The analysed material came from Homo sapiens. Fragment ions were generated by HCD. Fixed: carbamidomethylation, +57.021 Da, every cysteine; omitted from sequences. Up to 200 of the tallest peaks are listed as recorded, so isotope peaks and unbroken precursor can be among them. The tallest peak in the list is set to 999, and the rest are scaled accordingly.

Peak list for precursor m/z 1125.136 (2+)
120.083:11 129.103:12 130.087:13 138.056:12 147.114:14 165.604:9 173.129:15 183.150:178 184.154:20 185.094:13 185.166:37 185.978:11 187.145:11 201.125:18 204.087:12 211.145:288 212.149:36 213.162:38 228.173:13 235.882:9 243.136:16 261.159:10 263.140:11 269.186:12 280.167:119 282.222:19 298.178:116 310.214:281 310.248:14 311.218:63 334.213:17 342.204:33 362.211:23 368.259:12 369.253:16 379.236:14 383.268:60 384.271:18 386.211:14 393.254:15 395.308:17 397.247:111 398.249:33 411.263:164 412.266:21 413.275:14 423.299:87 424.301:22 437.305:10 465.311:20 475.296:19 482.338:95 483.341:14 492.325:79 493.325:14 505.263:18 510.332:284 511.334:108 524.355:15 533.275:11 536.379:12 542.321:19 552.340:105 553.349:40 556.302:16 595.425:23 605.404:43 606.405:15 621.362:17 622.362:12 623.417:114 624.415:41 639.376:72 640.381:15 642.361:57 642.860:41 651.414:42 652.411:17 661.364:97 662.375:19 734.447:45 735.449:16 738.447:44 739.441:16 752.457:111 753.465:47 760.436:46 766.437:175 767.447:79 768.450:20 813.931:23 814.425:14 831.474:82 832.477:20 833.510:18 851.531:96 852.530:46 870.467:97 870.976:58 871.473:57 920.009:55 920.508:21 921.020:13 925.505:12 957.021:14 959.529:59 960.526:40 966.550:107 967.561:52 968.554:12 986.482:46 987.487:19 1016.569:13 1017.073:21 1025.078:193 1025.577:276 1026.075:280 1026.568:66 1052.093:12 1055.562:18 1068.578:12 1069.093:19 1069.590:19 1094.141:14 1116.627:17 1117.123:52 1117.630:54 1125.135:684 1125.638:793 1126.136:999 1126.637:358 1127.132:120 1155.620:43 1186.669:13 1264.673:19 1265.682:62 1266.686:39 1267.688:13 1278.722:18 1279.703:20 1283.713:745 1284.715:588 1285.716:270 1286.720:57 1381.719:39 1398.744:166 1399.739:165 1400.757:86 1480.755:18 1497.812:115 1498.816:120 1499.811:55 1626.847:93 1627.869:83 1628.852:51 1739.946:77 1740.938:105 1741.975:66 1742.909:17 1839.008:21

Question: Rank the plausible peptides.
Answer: LSPLVLEVDPNIQAVRTQEK
Posterior probability: 99%

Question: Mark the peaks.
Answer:
1126.136  precursor 2+ 2nd isotope
1125.638  precursor 2+ isotope
1283.713  y11
1125.135  precursor 2+
1284.715  y11 isotope
1126.637  precursor 2+ 3rd isotope
211.145  internal-PL
510.332  b5
310.214  internal-PLV
1026.075  y18 2+ 2nd isotope
1025.577  y18 2+ isotope
1285.716  y11 2nd isotope
1025.078  y18 2+
183.150  internal-PL-CO
1398.744  y12
1399.739  y12 isotope
411.263  b4
1498.816  y13 isotope
280.167  b3-H2O
298.178  b3
1497.812  y13
623.417  b6
752.457  b7
397.247  internal-SPLV
511.334  b5 isotope
966.550  b9
552.340  internal-PLVLE
1740.938  y15 isotope
661.364  y5
870.467  y15 2+
851.531  b8
482.338  a5
1626.847  y14
423.299  internal-PLVL
831.474  y7
492.325  b5-H2O
1739.946  y15
1026.568  y18 2+ 3rd isotope
311.218  internal-PLV isotope
383.268  a4
959.529  y8
870.976  y15 2+ isotope
642.361  y11 2+
871.473  y15 2+ 2nd isotope
1286.720  y11 3rd isotope
920.009  y16 2+
1499.811  y13 2nd isotope
967.561  b9 isotope
753.465  b7 isotope
852.530  b8 isotope
760.436  y6
734.447  b7-H2O
605.404  b6-H2O
651.414  internal-PLVLEV
624.415  b6 isotope
642.860  y11 2+ isotope
553.349  internal-PLVLE isotope
960.526  y8 isotope
1381.719  y12-NH3
213.162  internal-LV
185.166  internal-LV-CO
212.149  internal-PL isotope
342.204  internal-VLE
398.249  internal-SPLV isotope
813.931  y14 2+
595.425  a6
424.301  internal-PLVL isotope
920.508  y16 2+ isotope
1017.073  y18-NH3 2+ isotope
412.266  b4 isotope
1839.008  y16
184.154  internal-PL-CO isotope
832.477  y7 isotope
201.125  b2
833.510  b8-H2O
505.263  y4
384.271  a4 isotope
1116.627  precursor-NH3 2+
243.136  internal-LE
735.449  b7-H2O isotope
173.129  a2
606.405  b6-H2O isotope
393.254  b4-H2O
493.325  b5-H2O isotope
147.114  y1
483.341  a5 isotope
1186.669  y10
130.087  y1-NH3
185.094  internal-SP
1016.569  y18-NH3 2+
129.103  y1-H2O

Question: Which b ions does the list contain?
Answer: b2, b3, b4, b5, b6, b7, b8 and b9.

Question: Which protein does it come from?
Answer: Keratin, type II cytoskeletal 8 (KRT8, P05787), residues 73 to 92.